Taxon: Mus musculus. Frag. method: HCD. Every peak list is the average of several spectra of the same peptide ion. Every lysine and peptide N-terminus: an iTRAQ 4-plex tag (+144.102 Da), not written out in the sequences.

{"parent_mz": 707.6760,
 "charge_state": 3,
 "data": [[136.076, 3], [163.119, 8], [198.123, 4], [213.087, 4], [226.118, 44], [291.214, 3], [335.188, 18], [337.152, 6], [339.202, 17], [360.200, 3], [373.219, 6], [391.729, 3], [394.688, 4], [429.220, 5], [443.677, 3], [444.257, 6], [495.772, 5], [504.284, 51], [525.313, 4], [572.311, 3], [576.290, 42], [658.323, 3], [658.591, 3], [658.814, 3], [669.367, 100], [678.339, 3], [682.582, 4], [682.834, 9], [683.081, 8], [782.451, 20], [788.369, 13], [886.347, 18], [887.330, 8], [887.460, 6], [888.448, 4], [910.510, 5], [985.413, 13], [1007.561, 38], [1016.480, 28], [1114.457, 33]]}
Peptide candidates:
- SQS[Phospho]FPDVEPQLPQAPTR | 98%
Modifications: phosphorylation on S3
Source protein: Tensin-1 (Tns1, E9Q0S6)
Protein's organism: Mus musculus
Peak labels:
y3+	373.219
y4+	444.257
y5+	572.311
y6+	669.367
y6++	335.188
y7+	782.451
y7++	391.729
y8+	910.510
y9+	1007.561
y9++	504.284
b2+	360.200
b6+	886.347
b7+	985.413
b8+	1114.457
y9-NH3++	495.772
b3-H3PO4+	429.220
b4-H3PO4+	576.290
b6-H3PO4+	788.369
b8-H3PO4+	1016.480
int(PQ-CO)	198.123
int(PD)	213.087
int(PQ)	226.118
int(PQL)	339.202